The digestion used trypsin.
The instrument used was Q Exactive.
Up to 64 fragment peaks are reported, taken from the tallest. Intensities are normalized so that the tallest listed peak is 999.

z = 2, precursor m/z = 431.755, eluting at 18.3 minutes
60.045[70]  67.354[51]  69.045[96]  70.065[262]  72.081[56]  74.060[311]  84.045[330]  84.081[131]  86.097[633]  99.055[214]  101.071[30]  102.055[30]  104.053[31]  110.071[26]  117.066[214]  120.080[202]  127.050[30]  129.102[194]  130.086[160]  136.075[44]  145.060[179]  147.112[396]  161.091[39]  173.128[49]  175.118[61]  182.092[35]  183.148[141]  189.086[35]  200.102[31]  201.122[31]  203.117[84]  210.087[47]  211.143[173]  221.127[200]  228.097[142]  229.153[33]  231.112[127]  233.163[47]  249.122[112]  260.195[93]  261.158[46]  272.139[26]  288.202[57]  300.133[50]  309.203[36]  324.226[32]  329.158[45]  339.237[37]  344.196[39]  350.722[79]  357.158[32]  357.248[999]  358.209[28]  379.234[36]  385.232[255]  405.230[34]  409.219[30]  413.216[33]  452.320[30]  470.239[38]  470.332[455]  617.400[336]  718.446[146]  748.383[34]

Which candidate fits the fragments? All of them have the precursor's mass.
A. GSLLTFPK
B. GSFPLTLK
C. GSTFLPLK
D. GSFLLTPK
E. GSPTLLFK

The answer is C, GSTFLPLK. Matches (b and y ions) = 3 for A, 4 for B, 8 for C, 3 for D and 3 for E.

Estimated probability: 0.99
Assignments:
m/z 60.045: Imm-S
m/z 70.065: Imm-P
m/z 74.060: Imm-T
m/z 84.081: Imm-K-NH3
m/z 86.097: Imm-L/I
m/z 117.066: a2
m/z 120.080: Imm-F
m/z 127.050: b2-H2O
m/z 129.102: y1-H2O
m/z 130.086: y1-NH3
m/z 145.060: b2
m/z 147.112: y1
m/z 161.091: int(ST-CO)
m/z 183.148: int(LP-CO)
m/z 189.086: int(ST)
m/z 211.143: int(LP)
m/z 221.127: int(TF-CO)
m/z 228.097: b3-H2O
m/z 231.112: int(TF-H2O)
m/z 233.163: int(FL-CO)
m/z 249.122: int(TF)
m/z 260.195: y2
m/z 261.158: int(FL)
m/z 309.203: y5^2
m/z 324.226: int(LPL)
m/z 339.237: y3-H2O
m/z 350.722: y6-H2O^2
m/z 357.248: y3
m/z 358.209: int(FLP)
m/z 452.320: y4-H2O
m/z 470.332: y4
m/z 617.400: y5
m/z 718.446: y6